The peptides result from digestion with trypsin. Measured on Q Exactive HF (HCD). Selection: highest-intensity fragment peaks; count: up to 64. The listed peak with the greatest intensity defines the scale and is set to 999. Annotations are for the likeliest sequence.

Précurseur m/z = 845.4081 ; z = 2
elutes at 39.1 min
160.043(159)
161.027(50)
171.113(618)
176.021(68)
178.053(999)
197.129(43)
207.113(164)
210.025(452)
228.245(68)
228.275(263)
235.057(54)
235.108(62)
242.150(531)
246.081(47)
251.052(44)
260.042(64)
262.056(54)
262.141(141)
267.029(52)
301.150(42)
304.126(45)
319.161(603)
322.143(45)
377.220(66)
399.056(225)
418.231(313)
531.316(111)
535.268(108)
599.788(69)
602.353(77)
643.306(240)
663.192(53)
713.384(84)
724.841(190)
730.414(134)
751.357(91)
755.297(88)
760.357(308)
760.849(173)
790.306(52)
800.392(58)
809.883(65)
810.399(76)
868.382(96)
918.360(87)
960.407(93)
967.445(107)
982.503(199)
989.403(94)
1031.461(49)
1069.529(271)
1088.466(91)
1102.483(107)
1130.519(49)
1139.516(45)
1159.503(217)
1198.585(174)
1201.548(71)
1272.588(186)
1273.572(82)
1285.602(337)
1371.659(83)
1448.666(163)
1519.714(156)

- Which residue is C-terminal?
  That is lysine (K).

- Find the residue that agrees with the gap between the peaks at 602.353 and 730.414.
  The match is glutamine (Q): gap 128.061, residue mass 128.059.

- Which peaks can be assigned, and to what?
  m/z 171.11: b2
m/z 319.16: y3
m/z 242.15: b3
m/z 1285.60: y12
m/z 418.23: y4
m/z 760.36: y14 2+
m/z 1069.53: y10
m/z 643.31: y12 2+
m/z 1159.50: b11
m/z 982.50: y9
m/z 724.84: y13 2+
m/z 1272.59: b12
m/z 207.11: int AY-CO
m/z 1448.67: y13
m/z 1519.71: y14
m/z 262.14: y2
m/z 730.41: y7
m/z 531.32: y5
m/z 535.27: y10 2+
m/z 960.41: b9
m/z 1088.47: b10
m/z 751.36: y14-H2O 2+
m/z 713.38: y7-NH3
m/z 1371.66: b13
m/z 602.35: y6
m/z 599.79: y11 2+
m/z 809.88: y15 2+
m/z 235.11: int AY
m/z 322.14: int AYS
m/z 301.15: y3-H2O

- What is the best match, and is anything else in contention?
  {"AVAYSESHDQALVGDK": "almost certain"}

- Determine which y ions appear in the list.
  y2, y3, y4, y5, y6, y7, y9, y10, y11, y12, y13, y14 and y15.

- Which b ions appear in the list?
  b2, b3, b9, b10, b11, b12 and b13.

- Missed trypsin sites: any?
  None present.